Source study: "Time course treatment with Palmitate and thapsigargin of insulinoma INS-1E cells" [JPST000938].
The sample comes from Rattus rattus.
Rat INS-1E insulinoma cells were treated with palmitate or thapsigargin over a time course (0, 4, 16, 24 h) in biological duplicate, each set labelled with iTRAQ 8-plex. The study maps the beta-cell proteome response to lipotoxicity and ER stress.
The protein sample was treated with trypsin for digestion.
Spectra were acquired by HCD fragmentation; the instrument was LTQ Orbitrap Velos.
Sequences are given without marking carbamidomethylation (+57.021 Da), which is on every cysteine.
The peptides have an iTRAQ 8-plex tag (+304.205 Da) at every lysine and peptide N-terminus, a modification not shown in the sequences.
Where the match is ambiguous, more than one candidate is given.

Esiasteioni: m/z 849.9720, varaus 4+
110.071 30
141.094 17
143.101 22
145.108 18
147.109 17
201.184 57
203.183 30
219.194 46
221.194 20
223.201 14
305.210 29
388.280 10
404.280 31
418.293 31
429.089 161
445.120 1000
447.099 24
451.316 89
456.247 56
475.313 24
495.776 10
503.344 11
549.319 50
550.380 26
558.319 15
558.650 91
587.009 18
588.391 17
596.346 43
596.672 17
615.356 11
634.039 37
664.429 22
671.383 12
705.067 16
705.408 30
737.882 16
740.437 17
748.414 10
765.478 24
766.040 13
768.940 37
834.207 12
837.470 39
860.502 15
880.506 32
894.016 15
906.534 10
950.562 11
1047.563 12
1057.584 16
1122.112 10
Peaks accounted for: [(451.32, "y1"), (550.38, "y2"), (664.43, "y3"), (765.48, "y4"), (418.29, "b1"), (475.31, "b2"), (588.39, "b3"), (1047.56, "b7"), (740.44, "b8²⁺"), (768.94, "b9²⁺"), (837.47, "b10²⁺"), (558.65, "b10³⁺"), (894.02, "b11²⁺"), (596.35, "b11³⁺"), (950.56, "b12²⁺"), (634.04, "b12³⁺"), (1057.58, "b14²⁺"), (705.41, "b14³⁺"), (1122.11, "b15²⁺"), (748.41, "b15³⁺"), (495.78, "y6-NH3²⁺"), (110.07, "immonium H"), (305.21, "whole tag"), (596.67, "b11³⁺ 13C")]
Best match: LGIQTDDKGHILVDEFQNTNVK [highly likely, 90%]
Mass error: -6.7 ppm; Intensity explained: 28%; Cleavages seen: 15 of 21; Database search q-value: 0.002; From protein: Glutathione reductase (Gsr, P70619)